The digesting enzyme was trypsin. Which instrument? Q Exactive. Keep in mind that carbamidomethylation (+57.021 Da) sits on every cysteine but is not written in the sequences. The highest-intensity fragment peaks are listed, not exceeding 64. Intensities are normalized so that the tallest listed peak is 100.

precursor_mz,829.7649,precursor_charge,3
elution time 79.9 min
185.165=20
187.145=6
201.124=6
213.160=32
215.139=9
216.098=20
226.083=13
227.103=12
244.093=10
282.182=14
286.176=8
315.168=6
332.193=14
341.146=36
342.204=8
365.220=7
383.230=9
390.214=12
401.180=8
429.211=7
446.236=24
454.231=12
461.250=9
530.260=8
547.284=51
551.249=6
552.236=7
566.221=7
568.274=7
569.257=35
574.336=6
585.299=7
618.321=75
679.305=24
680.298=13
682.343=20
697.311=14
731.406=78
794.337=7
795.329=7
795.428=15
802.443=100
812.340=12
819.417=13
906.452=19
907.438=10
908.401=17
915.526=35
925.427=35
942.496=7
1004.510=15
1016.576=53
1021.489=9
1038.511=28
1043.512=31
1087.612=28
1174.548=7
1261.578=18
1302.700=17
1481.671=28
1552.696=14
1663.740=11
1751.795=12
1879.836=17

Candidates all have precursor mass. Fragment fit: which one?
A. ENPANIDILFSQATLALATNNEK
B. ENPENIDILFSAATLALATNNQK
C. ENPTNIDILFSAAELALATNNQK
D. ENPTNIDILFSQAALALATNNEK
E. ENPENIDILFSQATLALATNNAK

Candidate E, ENPENIDILFSQATLALATNNAK. b and y ion matches: 2 for A, 7 for B, 2 for C, 2 for D and 16 for E.

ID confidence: 99%
Peak assignments: 332.19 is y3, 446.24 is y4, 547.28 is y5, 618.32 is y6, 731.41 is y7, 802.44 is y8, 915.53 is y9, 1016.58 is y10, 1087.61 is y11, 1302.70 is y13, 244.09 is b2, 341.15 is b3, 697.31 is b6, 812.34 is b7, 925.43 is b8, 1038.51 is b9, 201.12 is y2-NH3, 315.17 is y3-NH3, 429.21 is y4-NH3, 530.26 is y5-NH3, 226.08 is b2-H2O, 566.22 is b5-H2O, 679.31 is b6-H2O, 794.34 is b7-H2O, 908.40 is b8-NH3, 1021.49 is b9-NH3, 216.10 is a2, 187.15 is int(TL-CO), 215.14 is int(TL), 227.10 is int(PE), 286.18 is int(ATL), 342.20 is int(IDI), 401.18 is int(ATNN), 454.23 is int(PENI), 569.26 is int(PENID), 682.34 is int(PENIDI)